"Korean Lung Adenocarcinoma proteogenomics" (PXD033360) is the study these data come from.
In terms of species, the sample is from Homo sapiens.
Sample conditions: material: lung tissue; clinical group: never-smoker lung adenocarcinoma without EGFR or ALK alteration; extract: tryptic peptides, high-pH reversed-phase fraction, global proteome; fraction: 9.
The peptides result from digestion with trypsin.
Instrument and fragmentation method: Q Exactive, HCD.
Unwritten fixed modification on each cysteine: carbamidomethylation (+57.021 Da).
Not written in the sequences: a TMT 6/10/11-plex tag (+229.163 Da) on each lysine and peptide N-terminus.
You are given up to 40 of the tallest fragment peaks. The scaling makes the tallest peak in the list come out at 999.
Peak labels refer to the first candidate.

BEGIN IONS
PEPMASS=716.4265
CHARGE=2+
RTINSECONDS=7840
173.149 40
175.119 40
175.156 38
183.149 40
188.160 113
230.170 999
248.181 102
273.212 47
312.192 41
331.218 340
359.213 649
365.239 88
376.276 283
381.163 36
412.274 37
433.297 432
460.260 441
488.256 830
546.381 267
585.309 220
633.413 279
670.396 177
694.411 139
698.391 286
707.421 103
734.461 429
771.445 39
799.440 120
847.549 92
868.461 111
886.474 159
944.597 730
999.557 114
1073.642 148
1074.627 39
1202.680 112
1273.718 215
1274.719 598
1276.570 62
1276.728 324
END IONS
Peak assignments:
376.28 → y1 +K
433.30 → y2 +G
546.38 → y3 +L
633.41 → y4 +S
734.46 → y5 +T
847.55 → y6 +I
944.60 → y7 +P
1073.64 → y8 +E
359.21 → b1 +E
488.26 → b2 +E
585.31 → b3 +P
698.39 → b4 +I
799.44 → b5 +T
886.47 → b6 +S
999.56 → b7 +L
868.46 → b6-H2O
331.22 → a1
460.26 → a2
670.40 → a4
771.45 → a5
707.42 → p-H2O 2+
312.19 → int(PIT)
230.17 → intact tag
Match: EEPITSLGK
Confidence in the match: high
Elemental formula: C58[13C]8H112N12[15N]2O20
Precursor error: -0.1 ppm
Matched intensity: 78%
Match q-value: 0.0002
Taxon: Homo sapiens
Measured neutral mass: 1430.838 Da
Order not fixed by the main ion series: none